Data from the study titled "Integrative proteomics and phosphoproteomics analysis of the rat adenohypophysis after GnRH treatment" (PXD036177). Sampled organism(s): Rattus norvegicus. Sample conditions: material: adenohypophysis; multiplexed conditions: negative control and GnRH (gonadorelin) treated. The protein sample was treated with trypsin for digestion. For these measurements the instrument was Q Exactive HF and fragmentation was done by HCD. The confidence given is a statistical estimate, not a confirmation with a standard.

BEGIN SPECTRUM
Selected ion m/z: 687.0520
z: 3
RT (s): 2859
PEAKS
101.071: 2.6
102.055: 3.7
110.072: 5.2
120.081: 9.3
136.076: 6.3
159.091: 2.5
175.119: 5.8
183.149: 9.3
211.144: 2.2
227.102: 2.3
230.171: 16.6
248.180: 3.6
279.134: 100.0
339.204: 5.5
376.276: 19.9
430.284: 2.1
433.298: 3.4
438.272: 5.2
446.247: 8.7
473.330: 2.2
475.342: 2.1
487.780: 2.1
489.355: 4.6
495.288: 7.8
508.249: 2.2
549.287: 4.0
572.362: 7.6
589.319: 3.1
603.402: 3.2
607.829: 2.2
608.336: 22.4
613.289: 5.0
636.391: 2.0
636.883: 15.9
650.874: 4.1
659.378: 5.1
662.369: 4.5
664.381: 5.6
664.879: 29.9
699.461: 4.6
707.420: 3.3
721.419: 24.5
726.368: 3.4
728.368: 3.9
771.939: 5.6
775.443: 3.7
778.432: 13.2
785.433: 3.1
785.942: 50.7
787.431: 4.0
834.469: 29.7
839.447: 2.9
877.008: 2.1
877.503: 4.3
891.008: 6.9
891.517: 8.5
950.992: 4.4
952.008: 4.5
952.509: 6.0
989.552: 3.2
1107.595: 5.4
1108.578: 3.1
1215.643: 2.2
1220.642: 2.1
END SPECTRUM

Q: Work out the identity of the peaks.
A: [(175.119, "y(1) +R"), (613.289, "y(5)"), (726.368, "y(6) +I"), (839.447, "y(7) +I"), (430.284, "b(2) +[+229.1629]-LS"), (664.381, "b(4) +AY"), (721.419, "b(5) +G"), (778.432, "b(6) +G"), (891.517, "b(7) +I"), (1107.595, "b(9) +TD"), (549.287, "y(5)-CH4SO"), (662.369, "y(6)-CH4SO"), (473.330, "a(3)"), (636.391, "a(4)"), (110.072, "imm. H"), (136.076, "imm. Y"), (230.171, "tag ion")]

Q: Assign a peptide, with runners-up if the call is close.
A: [+229.1629]-LSAYGGITDIIIGM[+15.9949]PHR [strong]

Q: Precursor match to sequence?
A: We calculate m/z 687.0451, so the error is +10.0 ppm.